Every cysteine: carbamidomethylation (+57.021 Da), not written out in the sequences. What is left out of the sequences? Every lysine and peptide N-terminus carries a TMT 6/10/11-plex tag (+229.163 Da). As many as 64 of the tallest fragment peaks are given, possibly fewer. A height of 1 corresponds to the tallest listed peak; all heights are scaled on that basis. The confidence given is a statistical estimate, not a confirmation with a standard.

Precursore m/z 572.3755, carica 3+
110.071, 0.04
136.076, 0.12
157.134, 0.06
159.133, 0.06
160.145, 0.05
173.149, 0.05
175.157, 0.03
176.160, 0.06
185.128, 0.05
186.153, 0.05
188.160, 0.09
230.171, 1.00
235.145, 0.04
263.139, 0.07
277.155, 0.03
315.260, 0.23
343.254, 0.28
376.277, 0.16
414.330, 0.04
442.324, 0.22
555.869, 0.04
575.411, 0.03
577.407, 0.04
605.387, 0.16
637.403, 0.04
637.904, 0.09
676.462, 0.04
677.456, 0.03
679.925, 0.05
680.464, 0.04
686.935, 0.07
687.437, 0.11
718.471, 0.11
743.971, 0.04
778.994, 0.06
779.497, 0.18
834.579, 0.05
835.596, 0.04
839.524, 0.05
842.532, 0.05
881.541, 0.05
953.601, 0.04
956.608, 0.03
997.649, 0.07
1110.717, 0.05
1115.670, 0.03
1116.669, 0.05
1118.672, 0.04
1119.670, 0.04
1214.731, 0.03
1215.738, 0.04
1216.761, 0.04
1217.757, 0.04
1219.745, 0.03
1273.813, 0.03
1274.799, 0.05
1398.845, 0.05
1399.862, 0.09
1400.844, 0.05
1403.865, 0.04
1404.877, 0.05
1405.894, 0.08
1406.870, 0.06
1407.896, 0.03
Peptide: IVYLYTKK
Posterior probability: 99%
Modified residues: only the fixed ones | Theoretical neutral mass: 1714.1002 Da | Intensity explained: 54% | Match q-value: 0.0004 | Source protein: Large ribosomal subunit protein eL34 (Rpl34, Q9D1R9) | Location: 30-37 | Order not shown by the fragments: T6-K7
Peaks accounted for:
mz,ion
376.28,y1
834.58,y3
997.65,y4
1110.72,y5
555.87,y5++
637.40,y6++
686.94,y7++
343.25,b1
442.32,b2
605.39,b3
718.47,b4
881.54,b5
315.26,a1
414.33,a2
136.08,immonium Y
230.17,cleaved tag
687.44,y7++ M+1

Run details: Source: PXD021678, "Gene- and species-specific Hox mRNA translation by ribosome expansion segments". The sample is from Mus musculus. Digestion of the proteins employed trypsin. Instrument used: LTQ Orbitrap Elite. Fragmentation used: HCD.